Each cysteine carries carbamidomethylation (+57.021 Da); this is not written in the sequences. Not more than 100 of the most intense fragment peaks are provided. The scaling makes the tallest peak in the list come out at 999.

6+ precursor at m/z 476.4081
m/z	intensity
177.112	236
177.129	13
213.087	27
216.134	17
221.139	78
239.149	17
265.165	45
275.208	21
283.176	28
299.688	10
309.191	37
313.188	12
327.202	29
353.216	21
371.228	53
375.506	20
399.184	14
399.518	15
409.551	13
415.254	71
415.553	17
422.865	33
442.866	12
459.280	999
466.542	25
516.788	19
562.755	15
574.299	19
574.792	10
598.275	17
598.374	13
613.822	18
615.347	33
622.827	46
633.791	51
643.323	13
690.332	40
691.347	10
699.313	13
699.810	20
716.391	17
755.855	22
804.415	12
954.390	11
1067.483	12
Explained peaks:
275.208,y2+
615.347,y5+
716.391,y6+
516.788,y9++
574.299,y10++
622.827,y11++
415.553,y11+++
442.866,b12+++
699.313,b13++
466.542,b13+++
755.855,b14++
613.822,y11-H2O++
699.810,b13++ M+1
Call: MPSKPGEDFEHAALVPDTSKTPQDKK [90%]
PTMs: none | Chemical formula: C124H197N33O42S | Calculated mass: 2852.4015 Da | Precursor mass error: +1.2 ppm | Bonds covered: 9 of 25 | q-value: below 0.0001 | Protein: Microtubule-associated protein 2 (Map2, P20357) | Position in protein: 184-209 | Order not fixed by the main ion series: M1-A12, T18-K20, P22-D24

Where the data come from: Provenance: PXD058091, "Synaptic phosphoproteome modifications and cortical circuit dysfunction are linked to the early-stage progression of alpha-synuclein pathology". This sample is of Mus musculus origin. Recorded for this sample: strain: C57; material: sensorimotor cortex homogenate; treatment: alpha-synuclein preformed fibrils; time: 3 months post-injection; extract: phosphopeptide enrichment (PolyMAC). Protease: trypsin. Recorded with HCD fragmentation (instrument: Orbitrap Fusion Lumos).